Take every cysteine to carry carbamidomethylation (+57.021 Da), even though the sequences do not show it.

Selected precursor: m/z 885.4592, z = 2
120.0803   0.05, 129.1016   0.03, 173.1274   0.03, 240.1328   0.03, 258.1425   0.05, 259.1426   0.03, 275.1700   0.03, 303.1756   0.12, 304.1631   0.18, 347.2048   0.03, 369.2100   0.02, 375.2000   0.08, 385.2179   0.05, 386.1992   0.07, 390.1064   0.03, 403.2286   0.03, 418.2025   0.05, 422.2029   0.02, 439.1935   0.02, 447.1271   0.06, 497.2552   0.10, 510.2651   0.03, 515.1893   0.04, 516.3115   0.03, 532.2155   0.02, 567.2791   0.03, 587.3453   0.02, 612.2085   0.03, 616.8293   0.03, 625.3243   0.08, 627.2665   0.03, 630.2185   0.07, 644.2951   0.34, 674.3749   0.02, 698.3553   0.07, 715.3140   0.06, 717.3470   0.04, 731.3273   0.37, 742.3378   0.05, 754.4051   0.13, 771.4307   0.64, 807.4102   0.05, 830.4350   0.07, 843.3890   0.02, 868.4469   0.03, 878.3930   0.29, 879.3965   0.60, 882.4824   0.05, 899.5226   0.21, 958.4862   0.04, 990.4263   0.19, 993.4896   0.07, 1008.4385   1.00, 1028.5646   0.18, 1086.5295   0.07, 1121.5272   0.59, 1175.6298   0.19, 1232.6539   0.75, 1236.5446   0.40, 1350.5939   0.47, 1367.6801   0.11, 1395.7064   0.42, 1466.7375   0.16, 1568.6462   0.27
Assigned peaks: 275.1700 is y2 +QK, 403.2286 is y3 +Q, 516.3115 is y4 +I, 587.3453 is y5 +A, 674.3749 is y6 +S, 771.4307 is y7 +P, 899.5226 is y8 +K, 1028.5646 is y9 +E, 1175.6298 is y10 +F, 1232.6539 is y11 +G, 616.8293 is y11(2+), 1395.7064 is y12 +Y, 698.3553 is y12(2+), 1466.7375 is y13 +A, 807.4102 is y14(2+) +F, 304.1631 is b3 +GVF, 375.2000 is b4 +A, 742.3378 is b7 +YGF, 1367.6801 is b13, 258.1425 is y2-NH3, 385.2179 is y3-H2O, 386.1992 is y3-NH3, 754.4051 is y7-NH3, 882.4824 is y8-NH3, 129.1016 is a2, 347.2048 is a4, 369.2100 is int. PSAI, 439.1935 is int. FAYG, 625.3243 is int. PSAIQQ, 120.0803 is imm. F
Match: GVFAYGFEKPSAIQQK (confidence 0.99)
Modified residues: none | Calculated monoisotopic mass: 1768.9148 Da | Precursor error: -6.2 ppm | Share of listed intensity explained: 41% | Cleavages seen: 13 of 15 | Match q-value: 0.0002 | From protein: RNA helicase (PPAR00522_LOCUS20516, A0A7S0VIB7) | Order not fixed by the main ion series: G1-V2, Q15-K16

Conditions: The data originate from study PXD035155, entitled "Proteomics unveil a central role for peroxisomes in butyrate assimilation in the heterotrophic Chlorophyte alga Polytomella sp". The material is from Polytomella sp. SAG 198.80. Sample details: strain: SAG 198.80; material: cells; medium: HAP medium with acetate (1 gC/L); time: exponential growth phase. The digest was prepared with trypsin. Mass spectrometer used: Q Exactive HF.